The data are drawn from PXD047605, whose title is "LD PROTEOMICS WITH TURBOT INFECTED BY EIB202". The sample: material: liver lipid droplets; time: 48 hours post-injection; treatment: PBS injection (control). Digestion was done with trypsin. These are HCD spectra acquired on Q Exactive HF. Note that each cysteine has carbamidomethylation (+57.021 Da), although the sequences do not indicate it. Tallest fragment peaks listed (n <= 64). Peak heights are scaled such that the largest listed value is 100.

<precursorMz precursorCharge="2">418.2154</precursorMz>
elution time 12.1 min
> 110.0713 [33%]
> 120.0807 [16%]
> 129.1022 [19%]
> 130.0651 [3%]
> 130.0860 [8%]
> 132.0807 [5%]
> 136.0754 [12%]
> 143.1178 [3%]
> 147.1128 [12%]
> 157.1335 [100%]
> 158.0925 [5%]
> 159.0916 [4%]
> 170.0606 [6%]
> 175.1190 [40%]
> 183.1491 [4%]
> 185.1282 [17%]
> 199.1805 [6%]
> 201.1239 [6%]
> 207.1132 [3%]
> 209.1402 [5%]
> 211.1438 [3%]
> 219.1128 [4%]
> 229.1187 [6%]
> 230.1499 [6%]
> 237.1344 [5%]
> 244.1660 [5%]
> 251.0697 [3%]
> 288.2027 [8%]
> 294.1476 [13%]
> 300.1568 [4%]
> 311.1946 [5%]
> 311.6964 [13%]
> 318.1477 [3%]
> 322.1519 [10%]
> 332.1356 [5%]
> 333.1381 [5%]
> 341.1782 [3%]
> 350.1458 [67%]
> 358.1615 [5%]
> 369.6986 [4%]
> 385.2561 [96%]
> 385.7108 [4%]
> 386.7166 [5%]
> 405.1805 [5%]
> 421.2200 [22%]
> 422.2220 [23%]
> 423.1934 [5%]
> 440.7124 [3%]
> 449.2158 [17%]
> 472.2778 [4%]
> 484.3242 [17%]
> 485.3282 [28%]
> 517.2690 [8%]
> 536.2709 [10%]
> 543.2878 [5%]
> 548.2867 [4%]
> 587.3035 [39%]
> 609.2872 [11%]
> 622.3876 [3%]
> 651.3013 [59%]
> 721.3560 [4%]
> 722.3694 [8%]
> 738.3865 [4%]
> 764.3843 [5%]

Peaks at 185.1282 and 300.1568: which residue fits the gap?
Observed 115.0286, residue mass 115.0269, matched to aspartate (D).

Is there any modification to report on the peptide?
Affirmative: oxidation on M6.

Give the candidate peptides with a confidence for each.
AIDLEM(ox)K - almost certain

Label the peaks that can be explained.
* 129.1022 = y1-H2O
* 130.0860 = y1-NH3
* 147.1128 = y1
* 157.1335 = a2
* 185.1282 = b2
* 230.1499 = y2-CH4SO
* 294.1476 = y2
* 300.1568 = b3
* 358.1615 = internal DLE
* 405.1805 = y3-H2O
* 423.1934 = y3
* 472.2778 = y4-CH4SO
* 536.2709 = y4
* 587.3035 = y5-CH4SO
* 651.3013 = y5
* 764.3843 = y6

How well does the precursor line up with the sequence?
Calculation gives m/z 418.2151, hence an error of +0.6 ppm.

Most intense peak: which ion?
mz=157.1335; ion=a2; description=the first 2 residues (AI), charge 1+, minus CO

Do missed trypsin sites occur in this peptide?
The peptide contains none.